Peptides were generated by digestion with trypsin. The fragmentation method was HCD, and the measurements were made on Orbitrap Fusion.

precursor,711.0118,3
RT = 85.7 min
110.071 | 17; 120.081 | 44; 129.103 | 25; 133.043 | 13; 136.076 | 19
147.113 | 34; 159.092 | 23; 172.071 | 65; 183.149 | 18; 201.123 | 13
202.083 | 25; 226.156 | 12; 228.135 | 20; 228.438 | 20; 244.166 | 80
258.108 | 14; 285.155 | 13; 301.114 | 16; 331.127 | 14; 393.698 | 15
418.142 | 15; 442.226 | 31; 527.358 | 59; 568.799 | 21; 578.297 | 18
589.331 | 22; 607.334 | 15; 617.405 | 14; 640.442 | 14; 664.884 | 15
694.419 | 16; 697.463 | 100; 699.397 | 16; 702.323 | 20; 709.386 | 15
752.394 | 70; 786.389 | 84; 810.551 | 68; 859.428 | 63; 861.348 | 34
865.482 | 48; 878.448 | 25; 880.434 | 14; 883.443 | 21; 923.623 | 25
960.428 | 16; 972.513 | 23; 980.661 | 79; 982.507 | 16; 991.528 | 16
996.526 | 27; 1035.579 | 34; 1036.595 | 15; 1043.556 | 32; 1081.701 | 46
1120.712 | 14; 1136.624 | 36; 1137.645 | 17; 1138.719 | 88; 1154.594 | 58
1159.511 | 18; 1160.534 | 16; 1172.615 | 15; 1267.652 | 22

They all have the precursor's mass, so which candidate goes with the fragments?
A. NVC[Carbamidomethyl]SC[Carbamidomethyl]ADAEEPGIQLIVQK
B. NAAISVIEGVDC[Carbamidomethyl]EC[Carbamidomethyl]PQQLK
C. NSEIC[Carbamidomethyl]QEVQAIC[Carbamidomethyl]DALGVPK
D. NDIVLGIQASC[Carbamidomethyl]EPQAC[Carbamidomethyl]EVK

C, NSEIC[Carbamidomethyl]QEVQAIC[Carbamidomethyl]DALGVPK. b and y ions matched to peaks: 2 for A, 1 for B, 11 for C and 3 for D.

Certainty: 99%
Ions assigned: 147.113 (y1 +K) | 244.166 (y2 +P) | 699.397 (y7) | 859.428 (y8 +C[Carbamidomethyl]) | 972.513 (y9 +I) | 1043.556 (y10 +A) | 202.083 (b2 +NS) | 331.127 (b3 +E) | 861.348 (b7) | 960.428 (b8 +V) | 1159.511 (b10 +QA) | 129.103 (y1-H2O) | 226.156 (y2-H2O) | 1154.594 (y11-NH3) | 418.142 (internal C[Carbamidomethyl]QE) | 133.043 (immonium C(cam))
Probable second peptide in the scan: GNIGTGLLGLPLAVK, 2+, precursor 711.94. Ions: 172.071 (b2) | 285.155 (b3) | 527.358 (y5) | 640.442 (y6) | 697.463 (y7) | 810.551 (y8) | 1081.701 (y11) | 1138.719 (y12)